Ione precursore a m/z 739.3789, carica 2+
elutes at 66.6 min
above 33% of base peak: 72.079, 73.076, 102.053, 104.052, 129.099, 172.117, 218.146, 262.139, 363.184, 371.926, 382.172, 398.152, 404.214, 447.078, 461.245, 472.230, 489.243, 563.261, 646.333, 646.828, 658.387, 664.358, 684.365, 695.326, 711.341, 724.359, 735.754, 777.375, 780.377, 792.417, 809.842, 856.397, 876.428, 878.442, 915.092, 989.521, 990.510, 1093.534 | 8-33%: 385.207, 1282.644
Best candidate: SVMK(carb)LVVDAETDK (good, 90%)
Modified residues: carbamylation on K4
Intensity explained: 36%
Cleavages seen: 7 of 12
Measured neutral mass: 1476.743 Da
Peak annotations: 72.079 is immonium V | 104.052 is immonium M | 262.139 is y2 | 363.184 is y3 | 385.207 is int. VVDA | 472.230 is b4-NH3 | 489.243 is b4 | 563.261 is y5 | 646.333 is y11(2+) | 684.365 is b6-NH3 | 777.375 is y7 | 876.428 is y8 | 989.521 is y9

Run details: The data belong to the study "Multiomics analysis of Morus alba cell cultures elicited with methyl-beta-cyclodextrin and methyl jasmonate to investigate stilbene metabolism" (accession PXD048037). The biological material was derived from Morus alba. The digesting enzyme was trypsin. Instrument: 6550 iFunnel Q-TOF LC/MS, CID.